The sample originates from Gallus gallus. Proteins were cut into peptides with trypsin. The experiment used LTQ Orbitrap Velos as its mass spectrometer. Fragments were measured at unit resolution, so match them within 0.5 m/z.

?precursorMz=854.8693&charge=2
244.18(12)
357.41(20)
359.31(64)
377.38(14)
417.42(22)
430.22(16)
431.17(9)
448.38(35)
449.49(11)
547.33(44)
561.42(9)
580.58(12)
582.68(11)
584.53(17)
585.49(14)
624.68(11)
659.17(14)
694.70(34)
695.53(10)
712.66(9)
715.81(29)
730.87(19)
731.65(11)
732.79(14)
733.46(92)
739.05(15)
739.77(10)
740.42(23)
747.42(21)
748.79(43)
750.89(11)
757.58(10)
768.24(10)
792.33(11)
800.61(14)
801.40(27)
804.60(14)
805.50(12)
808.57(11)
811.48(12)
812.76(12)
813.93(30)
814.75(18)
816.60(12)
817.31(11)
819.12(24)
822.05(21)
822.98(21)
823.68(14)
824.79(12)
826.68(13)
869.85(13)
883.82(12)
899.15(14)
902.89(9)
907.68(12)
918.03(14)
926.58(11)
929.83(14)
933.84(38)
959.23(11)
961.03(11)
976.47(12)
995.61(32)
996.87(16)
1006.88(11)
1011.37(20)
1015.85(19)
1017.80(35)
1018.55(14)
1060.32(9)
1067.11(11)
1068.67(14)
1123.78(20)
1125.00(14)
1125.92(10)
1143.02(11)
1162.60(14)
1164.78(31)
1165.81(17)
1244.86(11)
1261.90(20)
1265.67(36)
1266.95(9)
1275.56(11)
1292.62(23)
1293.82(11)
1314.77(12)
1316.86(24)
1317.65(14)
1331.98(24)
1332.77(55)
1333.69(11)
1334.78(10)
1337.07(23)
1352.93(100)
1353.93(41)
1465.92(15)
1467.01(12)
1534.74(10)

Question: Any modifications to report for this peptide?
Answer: The answer is yes: oxidation on M6 and carbamidomethylation on C7.

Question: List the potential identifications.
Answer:
1. DQISTM[Oxidation]C[Carbamidomethyl]YNYEIR (very high, 99%)

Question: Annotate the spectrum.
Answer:
- 417.42: y3
- 580.58: y4
- 694.70: y5
- 1017.80: y7
- 1164.78: y8
- 1265.67: y9
- 1352.93: y10
- 1465.92: y11
- 733.46: y11²⁺
- 244.18: b2
- 357.41: b3
- 1015.85: b8
- 1292.62: b10
- 1534.74: b12
- 695.53: y5 iso1
- 1165.81: y8 iso1
- 1353.93: y10 iso1
- 1467.01: y11 iso1

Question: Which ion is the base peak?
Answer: The identity of the m/z 1352.93 peak is y10: the last 10 residues (STMCYNYEIR), charge 1+.